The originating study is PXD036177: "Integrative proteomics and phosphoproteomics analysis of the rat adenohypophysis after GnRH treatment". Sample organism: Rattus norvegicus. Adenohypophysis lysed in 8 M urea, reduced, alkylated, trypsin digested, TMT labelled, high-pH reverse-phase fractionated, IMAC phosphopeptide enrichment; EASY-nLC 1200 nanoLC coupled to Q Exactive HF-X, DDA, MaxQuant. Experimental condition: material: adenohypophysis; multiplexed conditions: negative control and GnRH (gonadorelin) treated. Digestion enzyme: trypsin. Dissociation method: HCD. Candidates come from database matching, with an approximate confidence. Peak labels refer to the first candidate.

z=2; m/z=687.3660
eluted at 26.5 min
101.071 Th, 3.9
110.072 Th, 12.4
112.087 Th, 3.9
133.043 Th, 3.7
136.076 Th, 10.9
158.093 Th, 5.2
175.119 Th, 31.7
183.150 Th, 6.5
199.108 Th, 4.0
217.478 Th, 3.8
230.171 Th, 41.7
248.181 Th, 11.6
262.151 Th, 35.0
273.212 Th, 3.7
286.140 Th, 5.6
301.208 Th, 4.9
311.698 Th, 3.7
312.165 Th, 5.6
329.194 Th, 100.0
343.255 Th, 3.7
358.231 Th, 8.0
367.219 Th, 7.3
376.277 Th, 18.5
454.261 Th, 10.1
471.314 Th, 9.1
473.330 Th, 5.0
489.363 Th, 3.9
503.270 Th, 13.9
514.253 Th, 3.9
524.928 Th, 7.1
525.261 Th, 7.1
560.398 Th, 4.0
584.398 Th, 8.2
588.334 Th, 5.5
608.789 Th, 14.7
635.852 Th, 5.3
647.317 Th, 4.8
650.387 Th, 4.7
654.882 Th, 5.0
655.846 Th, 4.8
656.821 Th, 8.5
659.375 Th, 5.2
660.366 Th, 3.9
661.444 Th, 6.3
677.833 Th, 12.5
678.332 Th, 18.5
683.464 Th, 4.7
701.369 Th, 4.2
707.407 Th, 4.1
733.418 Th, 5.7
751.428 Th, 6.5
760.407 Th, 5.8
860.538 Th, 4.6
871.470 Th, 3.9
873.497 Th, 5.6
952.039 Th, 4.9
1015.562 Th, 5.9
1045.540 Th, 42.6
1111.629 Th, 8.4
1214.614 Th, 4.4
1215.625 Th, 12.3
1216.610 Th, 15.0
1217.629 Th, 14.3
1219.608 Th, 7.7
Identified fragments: 175.119 y1, 329.194 y3, 871.470 y9, 301.208 b1, 503.270 b3, 647.317 b5, 760.407 b6, 873.497 b7, 1045.540 b9, 158.093 y1-NH3, 312.165 y3-NH3, 273.212 a1, 286.140 int(LGD), 112.087 imm(R-NH3), 230.171 intact tag
Likeliest peptide: (tmt)-ASDGSLLGDPGR
Assignment confidence: 0.99
Mods: a TMT 6/10/11-plex tag on the N-terminus
Formula: C54[13C]4H97N16[15N]O21
Theoretical neutral mass: 1372.7149 Da
Precursor mass error: +1.8 ppm
Bonds covered: 7 of 11
Source protein: Calsenilin (Kcnip3, Q9JM47)
Residues: 10-21
Protein's organism: Rattus norvegicus
Precursor neutral mass: 1372.717 Da
Looks chimeric with: (tmt)-QLIVANAGDSR/2 at m/z 686.89, with 262.151 y2, 471.314 b2, 584.398 b3, 683.464 b4, 1015.562 y10, 1111.629 b9